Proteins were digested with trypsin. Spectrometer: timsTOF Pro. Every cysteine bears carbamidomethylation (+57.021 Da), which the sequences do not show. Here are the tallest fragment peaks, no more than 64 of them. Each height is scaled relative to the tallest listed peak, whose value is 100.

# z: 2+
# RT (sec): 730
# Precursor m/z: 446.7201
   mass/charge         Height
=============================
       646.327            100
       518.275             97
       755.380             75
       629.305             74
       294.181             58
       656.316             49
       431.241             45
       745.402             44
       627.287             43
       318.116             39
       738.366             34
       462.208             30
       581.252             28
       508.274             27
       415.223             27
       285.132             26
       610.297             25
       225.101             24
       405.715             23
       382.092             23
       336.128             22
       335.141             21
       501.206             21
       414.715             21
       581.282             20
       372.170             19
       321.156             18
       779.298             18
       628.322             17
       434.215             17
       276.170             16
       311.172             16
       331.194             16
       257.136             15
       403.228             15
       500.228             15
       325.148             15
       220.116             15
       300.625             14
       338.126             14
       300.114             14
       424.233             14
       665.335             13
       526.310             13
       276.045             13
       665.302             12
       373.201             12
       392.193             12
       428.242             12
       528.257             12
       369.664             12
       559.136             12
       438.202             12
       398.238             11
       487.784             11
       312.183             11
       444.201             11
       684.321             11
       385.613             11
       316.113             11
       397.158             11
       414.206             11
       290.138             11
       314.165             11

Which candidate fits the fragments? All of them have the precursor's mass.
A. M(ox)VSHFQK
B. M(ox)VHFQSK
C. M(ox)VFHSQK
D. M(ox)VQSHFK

D

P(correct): 99%
Assignments: 646.327: y5, 518.275: y4, 629.305: y5-NH3, 294.181: y2, 431.241: y3, 745.402: y6, 462.208: b4, 581.252: b5-H2O, 372.170: int. SHF, 628.322: y5-H2O, 276.170: y2-H2O, 311.172: b3-CH4SO, 500.228: int. QSHF, 373.201: y6^2, 438.202: prec-NH3^2, 414.206: y3-NH3